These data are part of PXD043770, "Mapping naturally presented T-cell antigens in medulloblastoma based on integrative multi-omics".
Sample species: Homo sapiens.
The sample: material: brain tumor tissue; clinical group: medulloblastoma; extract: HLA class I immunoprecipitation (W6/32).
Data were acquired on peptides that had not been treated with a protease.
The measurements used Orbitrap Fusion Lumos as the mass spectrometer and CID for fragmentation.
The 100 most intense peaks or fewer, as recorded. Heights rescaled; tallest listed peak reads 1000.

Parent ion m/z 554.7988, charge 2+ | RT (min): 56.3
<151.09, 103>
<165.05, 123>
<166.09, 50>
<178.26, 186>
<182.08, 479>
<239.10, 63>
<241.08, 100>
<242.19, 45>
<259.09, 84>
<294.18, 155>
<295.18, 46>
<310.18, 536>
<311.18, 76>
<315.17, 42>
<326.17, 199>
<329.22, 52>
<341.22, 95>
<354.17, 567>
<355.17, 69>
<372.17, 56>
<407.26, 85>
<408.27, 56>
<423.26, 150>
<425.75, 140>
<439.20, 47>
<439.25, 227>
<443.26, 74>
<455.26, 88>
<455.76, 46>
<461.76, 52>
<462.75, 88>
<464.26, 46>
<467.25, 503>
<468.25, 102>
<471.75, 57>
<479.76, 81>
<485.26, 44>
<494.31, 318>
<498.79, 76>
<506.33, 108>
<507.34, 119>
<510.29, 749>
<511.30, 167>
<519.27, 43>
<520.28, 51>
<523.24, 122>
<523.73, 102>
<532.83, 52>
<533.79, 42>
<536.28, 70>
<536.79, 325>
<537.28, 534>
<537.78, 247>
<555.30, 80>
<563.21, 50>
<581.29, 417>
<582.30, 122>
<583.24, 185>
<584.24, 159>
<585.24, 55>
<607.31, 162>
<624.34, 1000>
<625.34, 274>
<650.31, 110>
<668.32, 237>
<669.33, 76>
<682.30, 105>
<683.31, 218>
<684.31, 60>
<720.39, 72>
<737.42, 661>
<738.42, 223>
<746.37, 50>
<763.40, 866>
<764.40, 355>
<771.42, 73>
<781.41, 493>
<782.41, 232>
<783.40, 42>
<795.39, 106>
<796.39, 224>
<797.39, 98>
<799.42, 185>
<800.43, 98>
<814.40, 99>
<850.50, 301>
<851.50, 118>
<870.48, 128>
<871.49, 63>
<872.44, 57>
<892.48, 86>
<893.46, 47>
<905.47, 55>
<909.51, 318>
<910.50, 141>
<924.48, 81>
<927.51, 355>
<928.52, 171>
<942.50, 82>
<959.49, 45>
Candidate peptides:
- EEILNSLKY	confident
Modified residues: none | Calculated mass: 1107.5812 Da | Mass error: +1.7 ppm | Matched intensity: 56% | Bonds covered: 7 of 8
Peaks accounted for: 182.08 is y1, 241.08 is b2-H2O, 242.19 is int. LK, 259.09 is b2, 310.18 is y2, 311.18 is y2 iso1, 315.17 is int. LNS, 329.22 is int. SLK, 341.22 is int. ILN, 354.17 is b3-H2O, 355.17 is b3-H2O iso1, 372.17 is b3, 423.26 is y3, 425.75 is y7(2+), 443.26 is int. NSLK, 455.26 is b8-H2O(2+), 455.76 is b8-H2O(2+) iso1, 464.26 is b8(2+), 467.25 is b4-H2O, 468.25 is b4-H2O iso1, 485.26 is b4, 510.29 is y4, 511.30 is y4 iso1, 581.29 is b5-H2O, 582.30 is b5-H2O iso1, 607.31 is y5-NH3, 624.34 is y5, 625.34 is y5 iso1, 668.32 is b6-H2O, 669.33 is b6-H2O iso1, 720.39 is y6-NH3, 737.42 is y6, 738.42 is y6 iso1, 771.42 is a7, 781.41 is b7-H2O, 799.42 is b7, 800.43 is b7 iso1, 850.50 is y7, 851.50 is y7 iso1, 909.51 is b8-H2O, 910.50 is b8-H2O iso1, 927.51 is b8, 928.52 is b8 iso1